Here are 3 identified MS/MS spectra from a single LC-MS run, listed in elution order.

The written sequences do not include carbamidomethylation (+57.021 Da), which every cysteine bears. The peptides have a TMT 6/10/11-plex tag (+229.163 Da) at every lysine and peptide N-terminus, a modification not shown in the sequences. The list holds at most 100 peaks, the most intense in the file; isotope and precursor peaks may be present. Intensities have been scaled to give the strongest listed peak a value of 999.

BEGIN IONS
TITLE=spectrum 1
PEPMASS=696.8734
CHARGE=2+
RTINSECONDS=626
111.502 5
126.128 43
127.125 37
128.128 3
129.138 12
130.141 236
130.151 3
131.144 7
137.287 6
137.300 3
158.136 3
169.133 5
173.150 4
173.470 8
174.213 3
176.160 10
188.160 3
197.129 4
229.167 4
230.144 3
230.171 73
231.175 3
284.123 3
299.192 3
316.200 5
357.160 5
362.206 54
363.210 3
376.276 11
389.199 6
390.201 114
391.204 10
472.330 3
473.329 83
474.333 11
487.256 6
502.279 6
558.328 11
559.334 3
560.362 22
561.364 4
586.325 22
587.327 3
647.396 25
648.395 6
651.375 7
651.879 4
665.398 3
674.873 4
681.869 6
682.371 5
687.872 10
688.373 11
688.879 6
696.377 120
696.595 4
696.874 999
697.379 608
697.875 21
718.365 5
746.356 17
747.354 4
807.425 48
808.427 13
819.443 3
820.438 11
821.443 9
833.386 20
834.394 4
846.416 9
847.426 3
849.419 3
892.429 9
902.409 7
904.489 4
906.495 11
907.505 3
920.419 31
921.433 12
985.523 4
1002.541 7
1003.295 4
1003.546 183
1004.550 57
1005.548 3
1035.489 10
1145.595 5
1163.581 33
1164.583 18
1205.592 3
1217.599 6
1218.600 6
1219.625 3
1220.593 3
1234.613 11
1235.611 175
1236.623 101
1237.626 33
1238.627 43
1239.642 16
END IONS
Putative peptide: CPVCSSPK (very high)
Error: +1.1 ppm
Matched intensity: 79%
Bond coverage: 7 of 7
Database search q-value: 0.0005
Protein's organism: Chlamydomonas reinhardtii
Fragment annotation: reporter = 126.128, reporter = 127.125, reporter = 128.128, reporter = 129.138, reporter = 130.141, reporter = 131.144, PV-CO internal = 169.133, PV internal = 197.129, whole tag = 230.171, whole tag M+1 = 231.175, PVC internal = 357.160, a1 = 362.206, a1 M+1 = 363.210, y1 = 376.276, b1 = 390.201, b1 M+1 = 391.204, y2 = 473.329, y2 M+1 = 474.333, b2 = 487.256, y7++ = 502.279, a3 = 558.328, a3 M+1 = 559.334, y3 = 560.362, y3 M+1 = 561.364, b3 = 586.325, b3 M+1 = 587.327, y4 = 647.396, y4 M+1 = 648.395, prec-H2O++ = 687.872, prec-H2O++ M+1 = 688.373, prec-H2O++ M+2 = 688.879, prec++ = 696.874, prec++ M+1 = 697.379, prec++ M+2 = 697.875, b4 = 746.356, b4 M+1 = 747.354, y5 = 807.425, y5 M+1 = 808.427, b5 = 833.386, b5 M+1 = 834.394, a6 = 892.429, b6-H2O = 902.409, y6 = 906.495, y6 M+1 = 907.505, b6 = 920.419, y7 = 1003.546, y7 M+1 = 1004.550, y7 M+2 = 1005.548

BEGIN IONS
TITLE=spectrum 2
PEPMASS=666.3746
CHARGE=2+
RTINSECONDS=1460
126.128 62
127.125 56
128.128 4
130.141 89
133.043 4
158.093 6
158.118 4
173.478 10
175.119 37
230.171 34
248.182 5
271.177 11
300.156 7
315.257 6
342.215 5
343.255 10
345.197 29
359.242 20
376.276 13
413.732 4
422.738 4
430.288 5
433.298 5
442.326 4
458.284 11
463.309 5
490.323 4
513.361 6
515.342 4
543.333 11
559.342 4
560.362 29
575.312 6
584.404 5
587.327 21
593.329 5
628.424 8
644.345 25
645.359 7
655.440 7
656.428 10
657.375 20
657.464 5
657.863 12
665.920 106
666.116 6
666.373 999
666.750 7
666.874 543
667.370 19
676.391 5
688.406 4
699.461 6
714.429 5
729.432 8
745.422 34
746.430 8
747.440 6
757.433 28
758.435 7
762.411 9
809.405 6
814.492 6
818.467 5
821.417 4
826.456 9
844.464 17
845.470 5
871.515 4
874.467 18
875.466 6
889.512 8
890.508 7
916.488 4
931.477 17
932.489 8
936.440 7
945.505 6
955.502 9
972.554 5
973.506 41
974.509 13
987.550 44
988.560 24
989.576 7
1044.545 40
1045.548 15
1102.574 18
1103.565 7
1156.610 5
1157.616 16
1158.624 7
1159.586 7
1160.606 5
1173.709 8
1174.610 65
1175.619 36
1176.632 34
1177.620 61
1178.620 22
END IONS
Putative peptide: DLEGISEALR (very high)
Error: +3.8 ppm
Matched intensity: 78%
Bond coverage: 9 of 9
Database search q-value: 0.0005
Protein's organism: Chlamydomonas reinhardtii
Fragment annotation: reporter = 126.128, reporter = 127.125, reporter = 128.128, reporter = 130.141, y1-NH3 = 158.093, y1 = 175.119, whole tag = 230.171, y2-NH3 = 271.177, LEG internal = 300.156, y3-NH3 = 342.215, b1 = 345.197, y3 = 359.242, a2 = 430.288, b2 = 458.284, y5 = 575.312, b3 = 587.327, b4 = 644.345, prec-H2O++ = 657.375, prec-NH3++ = 657.863, prec++ = 666.373, prec++ M+1 = 666.874, prec++ M+2 = 667.370, y6 = 688.406, a5 = 729.432, y7 = 745.422, y7 M+1 = 746.430, y7 M+2 = 747.440, b5 = 757.433, b5 M+1 = 758.435, b6-H2O = 826.456, b6 = 844.464, b6 M+1 = 845.470, y8 = 874.467, y8 M+1 = 875.466, b7-H2O = 955.502, b7 = 973.506, b7 M+1 = 974.509, y9 = 987.550, y9 M+1 = 988.560, b8 = 1044.545, b8 M+1 = 1045.548, b9 = 1157.616, b9 M+1 = 1158.624

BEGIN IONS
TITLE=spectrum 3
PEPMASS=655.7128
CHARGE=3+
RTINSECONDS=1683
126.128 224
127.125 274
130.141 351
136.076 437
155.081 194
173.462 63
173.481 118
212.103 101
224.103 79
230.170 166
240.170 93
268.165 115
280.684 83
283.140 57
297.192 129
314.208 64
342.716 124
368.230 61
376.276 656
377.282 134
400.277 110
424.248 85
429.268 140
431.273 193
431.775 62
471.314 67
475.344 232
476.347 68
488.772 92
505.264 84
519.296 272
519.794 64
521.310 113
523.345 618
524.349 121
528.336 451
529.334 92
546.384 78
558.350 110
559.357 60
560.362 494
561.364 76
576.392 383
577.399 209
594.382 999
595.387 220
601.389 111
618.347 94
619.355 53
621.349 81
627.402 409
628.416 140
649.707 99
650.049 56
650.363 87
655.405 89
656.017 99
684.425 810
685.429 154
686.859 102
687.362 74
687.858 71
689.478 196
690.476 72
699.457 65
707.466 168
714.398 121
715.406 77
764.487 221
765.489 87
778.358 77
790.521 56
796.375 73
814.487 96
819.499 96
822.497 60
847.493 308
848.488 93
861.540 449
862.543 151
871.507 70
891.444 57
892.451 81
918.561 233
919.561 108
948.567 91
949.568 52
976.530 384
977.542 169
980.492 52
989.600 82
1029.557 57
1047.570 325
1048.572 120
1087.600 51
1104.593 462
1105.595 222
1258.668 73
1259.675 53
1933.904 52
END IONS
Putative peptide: GAAVVGYEAGPGIAFK (very high)
Error: +1.5 ppm
Matched intensity: 64%
Bond coverage: 13 of 15
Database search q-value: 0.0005
Protein's organism: Chlamydomonas reinhardtii
Fragment annotation: reporter = 126.128, reporter = 127.125, reporter = 130.141, Y immonium = 136.076, GP internal = 155.081, GPG internal = 212.103, whole tag = 230.170, PGI internal = 268.165, AGPG internal = 283.140, y1 = 376.276, y1 M+1 = 377.282, b3 = 429.268, y6++ = 431.273, y6++ M+1 = 431.775, y2 = 523.345, y2 M+1 = 524.349, b4 = 528.336, y3 = 594.382, y3 M+1 = 595.387, b5 = 627.402, prec-H2O+++ = 649.707, b6 = 684.425, b6 M+1 = 685.429, y4 = 707.466, y5 = 764.487, y5 M+1 = 765.489, a7 = 819.499, b7 = 847.493, y6 = 861.540, y6 M+1 = 862.543, y7 = 918.561, y7 M+1 = 919.561, b8 = 976.530, b8 M+1 = 977.542, y8 = 989.600, b9-H2O = 1029.557, b9 = 1047.570, b9 M+1 = 1048.572, b10 = 1104.593, b10 M+1 = 1105.595, b12 = 1258.668, b12 M+1 = 1259.675
Likely co-fragmented peptide: ALTLADGTTAYVPSK (3+), giving y3 = 560.362, b5 = 699.457, b6 = 814.487, y5 = 822.497, b7 = 871.507

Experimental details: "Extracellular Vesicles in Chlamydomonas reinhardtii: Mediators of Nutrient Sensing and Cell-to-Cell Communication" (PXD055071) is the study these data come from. Sample species: Chlamydomonas reinhardtii. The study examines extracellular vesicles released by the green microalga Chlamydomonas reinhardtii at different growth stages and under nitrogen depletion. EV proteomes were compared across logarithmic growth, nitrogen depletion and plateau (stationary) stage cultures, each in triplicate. Sample details: material: extracellular vesicles from culture medium. Digestion was done with trypsin. These are HCD spectra acquired on Orbitrap Fusion.